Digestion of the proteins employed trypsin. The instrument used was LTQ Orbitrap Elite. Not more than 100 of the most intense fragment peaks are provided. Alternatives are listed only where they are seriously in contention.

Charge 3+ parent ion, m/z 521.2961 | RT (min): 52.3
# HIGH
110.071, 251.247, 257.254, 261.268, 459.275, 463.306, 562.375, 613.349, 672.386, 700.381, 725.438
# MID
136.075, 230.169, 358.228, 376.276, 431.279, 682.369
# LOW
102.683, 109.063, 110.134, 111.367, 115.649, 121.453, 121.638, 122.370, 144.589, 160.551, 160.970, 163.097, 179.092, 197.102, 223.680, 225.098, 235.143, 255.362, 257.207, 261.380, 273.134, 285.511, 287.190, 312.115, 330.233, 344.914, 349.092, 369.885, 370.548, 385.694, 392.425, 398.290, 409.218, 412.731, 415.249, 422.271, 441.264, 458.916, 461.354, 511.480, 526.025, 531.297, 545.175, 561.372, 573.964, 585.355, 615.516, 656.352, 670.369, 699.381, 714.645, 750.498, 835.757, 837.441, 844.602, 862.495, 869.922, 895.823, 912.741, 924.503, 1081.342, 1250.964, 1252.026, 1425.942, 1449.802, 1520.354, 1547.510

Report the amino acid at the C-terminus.
K, lysine.

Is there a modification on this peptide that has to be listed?
Yes, it bears a TMT 6/10/11-plex tag on the N-terminus and a TMT 6/10/11-plex tag on K11.

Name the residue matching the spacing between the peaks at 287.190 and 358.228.
They sit 71.038 apart, and that matches alanine (A) (residue mass 71.037).

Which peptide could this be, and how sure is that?
  [+229.1629]-GATPGSHYVSK[+229.1629], 99%

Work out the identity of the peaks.
110.071 is imm(H), 700.381 is b6, 562.375 is y3, 463.306 is y2, 725.438 is y4, 672.386 is a6, 613.349 is b5, 459.275 is b3, 682.369 is b6-18, 230.169 is intact tag, 136.075 is imm(Y), 358.228 is b2, 376.276 is y1, 431.279 is a3, 197.102 is internal SH-28, 330.233 is a2, 225.098 is internal SH, 585.355 is a5, 837.441 is b7, 862.495 is y5, 441.264 is b3-18, 287.190 is b1